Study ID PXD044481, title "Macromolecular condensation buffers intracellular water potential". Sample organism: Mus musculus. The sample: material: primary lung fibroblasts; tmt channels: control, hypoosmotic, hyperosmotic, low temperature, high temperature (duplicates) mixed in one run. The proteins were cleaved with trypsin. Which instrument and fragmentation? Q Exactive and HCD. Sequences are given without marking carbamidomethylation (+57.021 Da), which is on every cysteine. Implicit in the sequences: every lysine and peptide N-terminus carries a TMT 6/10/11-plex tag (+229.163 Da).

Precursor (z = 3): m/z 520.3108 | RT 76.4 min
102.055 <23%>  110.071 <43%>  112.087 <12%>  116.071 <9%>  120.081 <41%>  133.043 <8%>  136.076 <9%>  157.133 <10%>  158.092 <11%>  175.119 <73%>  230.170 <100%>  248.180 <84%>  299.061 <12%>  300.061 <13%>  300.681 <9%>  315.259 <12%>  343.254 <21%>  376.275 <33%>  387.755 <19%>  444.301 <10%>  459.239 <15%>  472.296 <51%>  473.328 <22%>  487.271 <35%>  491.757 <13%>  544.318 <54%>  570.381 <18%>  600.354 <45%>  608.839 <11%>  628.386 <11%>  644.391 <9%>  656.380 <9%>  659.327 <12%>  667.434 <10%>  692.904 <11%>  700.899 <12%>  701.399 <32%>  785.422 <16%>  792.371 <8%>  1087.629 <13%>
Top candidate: LEPSELKER, 99%
Theoretical neutral mass: 1557.9132 Da
Precursor mass error: -1.7 ppm
Explained intensity: 49%
Cleavages seen: 6 of 8
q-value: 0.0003
From protein: Serine/arginine repetitive matrix protein 2 (Srrm2, Q8BTI8)
Protein positions: 1124-1132
Order not fixed by the main ion series: P3-S4, L6-K7
Annotated peaks: 102.055 = imm E, 112.087 = imm R-17, 158.092 = y(1)-17, 175.119 = y(1), 230.170 = tag ion, 315.259 = a(1), 343.254 = b(1), 387.755 = y(4)^2, 444.301 = a(2), 472.296 = b(2), 544.318 = y(7)^2, 608.839 = y(8)^2, 628.386 = b(7)^2, 644.391 = y(3)-17, 656.380 = b(4), 692.904 = b(8)^2, 785.422 = b(5), 1087.629 = y(7)